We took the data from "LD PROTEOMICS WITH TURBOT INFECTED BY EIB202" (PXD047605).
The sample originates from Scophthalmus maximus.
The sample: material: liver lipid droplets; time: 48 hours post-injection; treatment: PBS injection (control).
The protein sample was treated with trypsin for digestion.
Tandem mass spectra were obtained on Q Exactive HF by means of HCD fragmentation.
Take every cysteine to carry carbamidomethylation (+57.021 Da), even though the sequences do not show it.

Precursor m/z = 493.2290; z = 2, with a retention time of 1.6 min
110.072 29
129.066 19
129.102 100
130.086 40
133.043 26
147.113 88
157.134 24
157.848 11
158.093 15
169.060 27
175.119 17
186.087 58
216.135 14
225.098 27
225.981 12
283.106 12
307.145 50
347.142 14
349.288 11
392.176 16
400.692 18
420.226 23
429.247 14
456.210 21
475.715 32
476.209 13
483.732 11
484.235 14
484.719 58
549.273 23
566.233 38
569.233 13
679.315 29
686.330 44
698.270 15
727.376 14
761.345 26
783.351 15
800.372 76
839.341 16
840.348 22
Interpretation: GQNHELCK (99%)
Error: -1.3 ppm
Intensity explained: 72%
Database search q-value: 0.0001
Identified fragments: y1 at 147.113 | y2 at 307.145 | y3 at 420.226 | y4 at 549.273 | y5 at 686.330 | y6 at 800.372 | y6^2 at 400.692 | b2 at 186.087 | b5 at 566.233 | b6 at 679.315 | b7 at 839.341 | y1-18 at 129.102 | y1-17 at 130.086 | y6-17 at 783.351 | y6-17^2 at 392.176 | y7-17^2 at 456.210 | b2-17 at 169.060 | b3-17 at 283.106 | a2 at 158.093 | p-17^2 at 484.719 | imm. H at 110.072 | imm. C(cam) at 133.043